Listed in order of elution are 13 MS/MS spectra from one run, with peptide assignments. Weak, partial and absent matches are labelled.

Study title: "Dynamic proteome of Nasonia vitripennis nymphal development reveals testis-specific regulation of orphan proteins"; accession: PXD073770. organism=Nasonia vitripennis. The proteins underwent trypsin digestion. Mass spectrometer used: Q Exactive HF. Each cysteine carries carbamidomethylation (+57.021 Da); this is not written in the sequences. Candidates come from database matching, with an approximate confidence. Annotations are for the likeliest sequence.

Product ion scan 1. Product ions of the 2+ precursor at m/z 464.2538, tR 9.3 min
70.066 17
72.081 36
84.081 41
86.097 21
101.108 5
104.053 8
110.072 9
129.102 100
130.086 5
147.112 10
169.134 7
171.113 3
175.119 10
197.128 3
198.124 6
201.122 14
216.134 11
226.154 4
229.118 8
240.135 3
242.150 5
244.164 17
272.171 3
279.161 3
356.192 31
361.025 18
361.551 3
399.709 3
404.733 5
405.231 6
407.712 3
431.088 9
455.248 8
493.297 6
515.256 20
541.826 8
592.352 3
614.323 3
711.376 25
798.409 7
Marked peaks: Imm-P (70.066) | Imm-V (72.081) | Imm-K-NH3 (84.081) | a1 (101.108) | y1 (175.119) | b2-H2O (198.124) | b2 (216.134) | y7++ (356.192) | y8++ (399.709) | y5 (515.256) | y6 (614.323) | y7 (711.376) | y8 (798.409)
Candidate: KSPVGPGER via the M+1 peak (prob. 0.90)
Mods: none; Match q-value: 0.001

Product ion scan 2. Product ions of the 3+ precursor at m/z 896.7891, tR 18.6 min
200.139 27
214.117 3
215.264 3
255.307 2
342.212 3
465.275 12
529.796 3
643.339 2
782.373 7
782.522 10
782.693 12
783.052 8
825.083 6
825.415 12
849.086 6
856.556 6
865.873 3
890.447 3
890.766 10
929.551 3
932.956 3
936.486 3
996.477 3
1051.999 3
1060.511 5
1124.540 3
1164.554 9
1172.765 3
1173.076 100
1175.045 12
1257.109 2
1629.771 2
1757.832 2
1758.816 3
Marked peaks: int(AK) (200.139) | b3 (214.117) | b4 (342.212) | y8++ (465.275) | y9++ (529.796) | y20+++ (825.083) | y20+++ isotope (825.415) | precursor-NH3+++ (890.447) | y8 (929.551) | y16++ (996.477) | y17-NH3++ (1051.999) | y17++ (1060.511) | y18++ (1124.540) | y19-NH3++ (1164.554) | y19++ (1173.076) | b15 (1757.832)
Candidate: AAAKPQQQEQQQYEEPAPRPVHR via the M+2 peak (prob. 0.90)
Mods: none; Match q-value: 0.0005; Taxon: Nasonia vitripennis

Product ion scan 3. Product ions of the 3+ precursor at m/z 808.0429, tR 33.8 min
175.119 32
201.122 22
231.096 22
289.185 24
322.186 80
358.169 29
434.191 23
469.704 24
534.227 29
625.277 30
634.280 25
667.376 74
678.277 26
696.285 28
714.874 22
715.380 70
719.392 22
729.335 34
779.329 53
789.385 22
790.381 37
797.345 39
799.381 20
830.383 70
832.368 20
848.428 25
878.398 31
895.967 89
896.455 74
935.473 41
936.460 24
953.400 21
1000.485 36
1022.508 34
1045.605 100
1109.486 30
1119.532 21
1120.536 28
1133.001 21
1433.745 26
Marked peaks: y6 (729.335) | y7 (830.383) | y9 (1000.485) | b11 (1109.486)
Candidate: GVTEANAVHDDPNTGITGCDHLK via the M+1 peak (prob. 0.60) or other (prob. 0.40)

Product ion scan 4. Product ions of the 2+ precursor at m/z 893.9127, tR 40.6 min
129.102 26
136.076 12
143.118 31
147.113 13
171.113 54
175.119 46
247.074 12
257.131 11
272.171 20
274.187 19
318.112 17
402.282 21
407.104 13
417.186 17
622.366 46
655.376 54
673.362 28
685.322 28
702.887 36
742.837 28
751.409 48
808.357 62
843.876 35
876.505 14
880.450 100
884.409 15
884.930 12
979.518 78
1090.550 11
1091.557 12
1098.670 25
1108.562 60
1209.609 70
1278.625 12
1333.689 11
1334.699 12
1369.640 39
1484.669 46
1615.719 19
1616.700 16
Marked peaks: Imm-Y (136.076) | a2 (143.118) | b2 (171.113) | y1 (175.119) | int(MD) (247.074) | y2 (274.187) | int(AMD) (318.112) | y3 (402.282) | int(MDC) (407.104) | y5 (622.366) | y11++ (685.322) | y12++ (742.837) | y6 (751.409) | y13++ (808.357) | y14++ (843.876) | y7 (880.450) | precursor-H2O++ (884.409) | y8 (979.518) | y9-H2O (1090.550) | y9-H2O isotope (1091.557) | y9 (1108.562) | y10 (1209.609) | y11 (1369.640) | y12 (1484.669) | y13 (1615.719)
Candidate: VAMDCTEVEEGYKVR via the M+1 peak (prob. 0.99)
Mods: only the fixed ones; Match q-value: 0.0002

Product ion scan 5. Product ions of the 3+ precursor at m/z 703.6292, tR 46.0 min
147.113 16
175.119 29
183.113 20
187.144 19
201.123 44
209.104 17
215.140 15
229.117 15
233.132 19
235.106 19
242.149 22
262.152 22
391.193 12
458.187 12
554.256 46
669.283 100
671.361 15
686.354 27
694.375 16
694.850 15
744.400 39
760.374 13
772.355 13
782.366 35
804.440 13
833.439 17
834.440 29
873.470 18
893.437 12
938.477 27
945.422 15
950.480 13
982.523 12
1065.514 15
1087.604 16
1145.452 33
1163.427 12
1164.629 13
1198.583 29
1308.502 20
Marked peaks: y1 (175.119) | a2 (201.123) | b2 (229.117) | y2 (262.152) | y3 (391.193) | y4 (554.256) | y5 (669.283) | y6 (782.366) | y7 (945.422) | b10-H2O (1145.452) | b10 (1163.427) | b11-H2O (1308.502)
Candidate: EVEESHYSSDYLDYESR via the M+1 peak (prob. 0.99)
Mods: none; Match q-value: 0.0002

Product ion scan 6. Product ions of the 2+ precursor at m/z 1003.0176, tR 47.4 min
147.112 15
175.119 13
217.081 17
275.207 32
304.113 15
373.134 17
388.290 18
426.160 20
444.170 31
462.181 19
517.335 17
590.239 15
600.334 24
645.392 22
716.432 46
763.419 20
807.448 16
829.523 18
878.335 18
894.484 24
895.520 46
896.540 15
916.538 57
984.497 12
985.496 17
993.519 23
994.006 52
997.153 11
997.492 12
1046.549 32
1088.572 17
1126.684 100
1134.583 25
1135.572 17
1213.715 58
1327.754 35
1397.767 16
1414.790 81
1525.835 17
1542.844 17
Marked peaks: y1 (147.112) | b2 (217.081) | y2 (275.207) | b3 (304.113) | b4-H2O (373.134) | y3 (388.290) | b5-H2O (444.170) | b5 (462.181) | y4 (517.335) | b6 (590.239) | y5 (645.392) | y6 (716.432) | y14-NH3++ (763.419) | y15++ (807.448) | y7 (829.523) | b9 (878.335) | y17++ (894.484) | y8 (916.538) | precursor-H2O++ (993.519) | precursor-NH3++ (994.006) | y10 (1126.684) | y11 (1213.715) | y12 (1327.754) | y13-NH3 (1397.767) | y13 (1414.790) | y14-NH3 (1525.835) | y14 (1542.844)
Candidate: SESSAQSNSPISLAQEIKK via the M+1 peak (prob. 0.99)
Mods: none; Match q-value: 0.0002; Taxon: Nasonia vitripennis

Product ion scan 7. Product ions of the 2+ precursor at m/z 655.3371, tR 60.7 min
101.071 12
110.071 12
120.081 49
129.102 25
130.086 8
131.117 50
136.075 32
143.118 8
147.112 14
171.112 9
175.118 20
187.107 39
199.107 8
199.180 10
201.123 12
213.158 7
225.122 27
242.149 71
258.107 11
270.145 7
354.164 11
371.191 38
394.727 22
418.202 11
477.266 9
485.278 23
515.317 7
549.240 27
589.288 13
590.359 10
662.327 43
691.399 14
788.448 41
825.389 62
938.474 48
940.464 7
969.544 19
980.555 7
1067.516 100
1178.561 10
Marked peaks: Imm-Q (101.071) | Imm-Y (136.075) | y1 (175.118) | b2-NH3 (225.122) | b2 (242.149) | int(QE) (258.107) | b3-NH3 (354.164) | b3 (371.191) | y3 (418.202) | y4 (549.240) | y9-H2O++ (589.288) | y5 (662.327) | y6 (825.389) | y7 (938.474) | y8 (1067.516)
Candidate: LQELYLMNER via the M+1 peak (prob. 0.99)
Mods: none; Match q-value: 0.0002

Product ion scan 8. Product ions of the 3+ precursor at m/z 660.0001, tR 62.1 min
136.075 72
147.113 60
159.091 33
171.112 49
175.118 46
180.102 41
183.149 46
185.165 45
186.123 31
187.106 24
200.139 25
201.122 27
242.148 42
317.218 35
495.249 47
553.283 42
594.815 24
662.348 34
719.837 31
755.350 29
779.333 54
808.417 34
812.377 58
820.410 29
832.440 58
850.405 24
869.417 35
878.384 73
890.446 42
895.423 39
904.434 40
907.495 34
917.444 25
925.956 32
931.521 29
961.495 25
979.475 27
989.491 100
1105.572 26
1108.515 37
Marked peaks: none
Candidate: no peptide assigned

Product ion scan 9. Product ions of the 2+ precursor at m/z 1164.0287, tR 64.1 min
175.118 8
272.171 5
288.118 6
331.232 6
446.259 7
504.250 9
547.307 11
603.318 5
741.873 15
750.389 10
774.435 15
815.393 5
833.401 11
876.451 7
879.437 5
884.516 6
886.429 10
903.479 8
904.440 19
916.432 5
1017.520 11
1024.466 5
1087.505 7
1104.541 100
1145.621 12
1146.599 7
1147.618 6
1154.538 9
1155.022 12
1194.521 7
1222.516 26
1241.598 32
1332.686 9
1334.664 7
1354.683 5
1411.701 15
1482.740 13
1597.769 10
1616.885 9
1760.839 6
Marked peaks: y1 (175.118) | int(SEA) (288.118) | y4 (504.250) | y5 (603.318) | y13++ (741.873) | y6 (750.389) | y16++ (916.432) | y18++ (1024.466) | y9-NH3 (1087.505) | y9 (1104.541) | precursor-NH3++ (1155.022) | a11 (1194.521) | b11 (1222.516) | y10 (1241.598) | y11 (1354.683) | y12 (1411.701) | y13 (1482.740) | y14 (1597.769) | y15 (1760.839)
Candidate: MFSEAYDAGLHPQEFVNNTR via the M+1 peak (prob. 0.99)
Mods: none; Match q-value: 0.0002; Taxon: Nasonia vitripennis

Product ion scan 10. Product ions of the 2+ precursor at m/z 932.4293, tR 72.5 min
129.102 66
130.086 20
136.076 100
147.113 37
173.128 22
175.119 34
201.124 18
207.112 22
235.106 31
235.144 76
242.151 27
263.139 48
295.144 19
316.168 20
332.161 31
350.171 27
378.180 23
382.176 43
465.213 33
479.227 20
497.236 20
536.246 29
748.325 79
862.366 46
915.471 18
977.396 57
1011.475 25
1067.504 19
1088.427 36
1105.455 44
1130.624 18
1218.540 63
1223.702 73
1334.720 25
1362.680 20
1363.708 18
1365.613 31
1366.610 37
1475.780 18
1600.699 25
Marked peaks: y1-H2O (129.102) | y1-NH3 (130.086) | Imm-Y (136.076) | y1 (147.113) | y2-NH3 (201.124) | int(SF-CO) (207.112) | int(SF) (235.106) | a2 (235.144) | int(LQ) (242.151) | b2 (263.139) | int(FF) (295.144) | b3-H2O (332.161) | b3 (350.171) | y3 (378.180) | int(SFF) (382.176) | y4 (465.213) | b4-H2O (479.227) | b4 (497.236) | y5 (536.246) | y7 (748.325) | y8 (862.366) | y9 (977.396) | y10-NH3 (1088.427) | y10 (1105.455) | y11 (1218.540) | y12 (1365.613) | y12 isotope (1366.610)
Candidate: YVSFFLQDNPDASCAK via the M+2 peak (prob. 0.99)
Mods: only the fixed ones; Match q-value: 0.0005

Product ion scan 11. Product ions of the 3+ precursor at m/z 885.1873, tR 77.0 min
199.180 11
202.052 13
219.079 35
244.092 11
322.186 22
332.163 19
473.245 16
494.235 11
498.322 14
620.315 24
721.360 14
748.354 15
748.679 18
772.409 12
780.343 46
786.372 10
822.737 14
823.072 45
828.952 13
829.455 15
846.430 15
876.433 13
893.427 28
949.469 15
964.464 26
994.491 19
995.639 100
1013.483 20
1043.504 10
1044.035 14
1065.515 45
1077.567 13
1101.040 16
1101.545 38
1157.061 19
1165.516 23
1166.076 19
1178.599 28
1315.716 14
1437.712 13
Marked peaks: b2 (244.092) | b4 (494.235) | y9++ (498.322) | b6 (721.360) | b14++ (772.409) | b15++ (828.952) | b15++ isotope (829.455) | b8 (949.469) | y9 (995.639) | b9 (1077.567)
Candidate: NELHNLLDKPQLAGIPVLVLGNKR via the M+2 peak (prob. 0.90)
Mods: none; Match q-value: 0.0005; Taxon: Nasonia vitripennis

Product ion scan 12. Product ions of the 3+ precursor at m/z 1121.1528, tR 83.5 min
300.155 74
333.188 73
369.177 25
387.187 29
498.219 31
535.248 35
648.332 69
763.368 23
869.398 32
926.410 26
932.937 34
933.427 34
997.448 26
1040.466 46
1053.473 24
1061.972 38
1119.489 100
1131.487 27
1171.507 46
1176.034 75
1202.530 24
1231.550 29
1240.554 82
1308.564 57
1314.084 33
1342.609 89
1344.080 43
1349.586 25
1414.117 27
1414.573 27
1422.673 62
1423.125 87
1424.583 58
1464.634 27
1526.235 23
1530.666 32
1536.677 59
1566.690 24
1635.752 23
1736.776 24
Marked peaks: b3 (300.155) | y3 (333.188) | b4-H2O (369.177) | b4 (387.187) | b5-H2O (498.219) | y5 (535.248) | y6 (648.332) | y7 (763.368) | y8 (926.410) | y17++ (932.937) | y18++ (997.448) | y9 (1040.466) | y19-NH3++ (1053.473) | y19++ (1061.972) | y20++ (1119.489) | y10 (1171.507) | y21++ (1176.034) | y22-H2O++ (1231.550) | y22++ (1240.554) | y11 (1308.564) | y23++ (1314.084) | y24++ (1342.609) | y25-NH3++ (1414.117) | y27++ (1530.666) | y13 (1536.677) | y14 (1635.752) | y15 (1736.776)
Candidate: DLASECGFEIDEEGATVIDHMNYDISDTGR via the M+2 peak (prob. 0.99)
Mods: only the fixed ones; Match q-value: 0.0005; Taxon: Nasonia vitripennis

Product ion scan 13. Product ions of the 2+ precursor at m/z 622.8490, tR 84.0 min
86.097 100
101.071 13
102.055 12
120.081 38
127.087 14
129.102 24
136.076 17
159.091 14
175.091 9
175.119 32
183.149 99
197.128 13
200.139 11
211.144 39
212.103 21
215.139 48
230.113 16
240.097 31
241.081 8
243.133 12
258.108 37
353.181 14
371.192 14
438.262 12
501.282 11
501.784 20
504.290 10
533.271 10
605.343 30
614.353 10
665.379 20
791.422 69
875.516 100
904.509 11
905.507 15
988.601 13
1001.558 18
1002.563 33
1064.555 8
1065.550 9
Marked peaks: Imm-L/I (86.097) | a1 (102.055) | Imm-W (159.091) | y1 (175.119) | a2 (215.139) | b2 (243.133) | y8++ (501.282) | y8++ isotope (501.784) | y4 (504.290) | y5 (605.343) | y6 (791.422) | y7 (904.509) | y7 isotope (905.507) | y8 (1001.558) | y8 isotope (1002.563)
Candidate: ELPIWTVMVR via the M+1 peak (prob. 0.99)
Mods: none; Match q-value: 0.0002; Taxon: Nasonia vitripennis